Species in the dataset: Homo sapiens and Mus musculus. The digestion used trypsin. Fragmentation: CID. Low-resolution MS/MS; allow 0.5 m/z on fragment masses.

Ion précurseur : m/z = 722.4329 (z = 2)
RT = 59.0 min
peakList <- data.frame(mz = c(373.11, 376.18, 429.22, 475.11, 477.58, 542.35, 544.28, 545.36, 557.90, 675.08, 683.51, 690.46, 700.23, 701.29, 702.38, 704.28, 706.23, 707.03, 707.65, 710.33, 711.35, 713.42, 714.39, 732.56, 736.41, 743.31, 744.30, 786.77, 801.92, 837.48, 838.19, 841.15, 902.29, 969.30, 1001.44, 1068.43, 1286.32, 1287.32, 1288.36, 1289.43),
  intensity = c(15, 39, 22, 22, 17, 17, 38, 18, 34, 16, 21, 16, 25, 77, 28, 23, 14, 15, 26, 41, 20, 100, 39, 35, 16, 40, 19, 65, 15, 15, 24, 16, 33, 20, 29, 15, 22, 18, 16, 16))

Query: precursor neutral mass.
Using (m/z − 1.00728) × 2, the mass is 1442.851 Da.

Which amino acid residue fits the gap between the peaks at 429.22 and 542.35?
Gap: 113.13 | Match: leucine or isoleucine (L/I) | Residue mass: 113.08

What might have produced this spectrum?
[TMT6plex]-AQLSNPEVK[TMT6plex]
Assignment confidence: very strong

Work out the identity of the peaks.
713.42 (parent-H2O^2) | 701.29 (y4) | 743.31 (b5) | 376.18 (y1) | 902.29 (y6) | 702.38 (y4 13C) | 475.11 (y2) | 429.22 (b2) | 969.30 (b7) | 744.30 (b5 13C) | 542.35 (b3) | 1068.43 (b8)

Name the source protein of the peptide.
Plexin-A1 (Plxna1, P70206, Mus musculus), residues 1031 to 1039.

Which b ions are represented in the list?
b2, b3, b5, b7 and b8.